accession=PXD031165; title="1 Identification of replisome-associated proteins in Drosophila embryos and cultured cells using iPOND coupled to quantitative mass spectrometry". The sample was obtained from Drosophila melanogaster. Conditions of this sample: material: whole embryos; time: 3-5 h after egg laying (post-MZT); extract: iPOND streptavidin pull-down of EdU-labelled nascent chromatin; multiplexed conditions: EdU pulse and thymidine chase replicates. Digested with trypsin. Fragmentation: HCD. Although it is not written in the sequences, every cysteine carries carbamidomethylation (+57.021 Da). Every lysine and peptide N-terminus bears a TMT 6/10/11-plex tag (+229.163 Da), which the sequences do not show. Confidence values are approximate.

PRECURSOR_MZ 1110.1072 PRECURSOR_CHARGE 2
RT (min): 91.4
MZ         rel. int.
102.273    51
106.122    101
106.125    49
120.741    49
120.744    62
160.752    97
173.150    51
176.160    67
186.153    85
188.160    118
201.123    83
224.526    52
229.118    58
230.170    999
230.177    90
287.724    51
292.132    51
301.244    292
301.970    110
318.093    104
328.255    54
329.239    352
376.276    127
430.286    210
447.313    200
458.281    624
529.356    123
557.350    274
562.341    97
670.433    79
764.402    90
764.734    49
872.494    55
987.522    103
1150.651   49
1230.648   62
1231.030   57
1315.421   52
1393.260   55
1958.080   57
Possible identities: {"VEVISDDIELISDDAK": 0.99}
Mods: only the fixed ones; Molecular formula: C91[13C]8H165N19[15N]2O35; Monoisotopic mass: 2218.1986 Da; Matched intensity: 72%; Backbone bonds with an ion: 10 of 15; Precursor neutral mass: 2218.200 Da; Order not shown by the fragments: S5-D6, I8-I11, S12-D13
Peak assignments:
201.123: internal IS
229.118: internal EV
230.170: cleaved tag
301.244: a1
318.093: internal SDD
329.239: b1
376.276: y1
430.286: a2
447.313: y2
458.281: b2
529.356: a3
557.350: b3
562.341: y3
670.433: b4
764.402: y5
872.494: b6
987.522: b7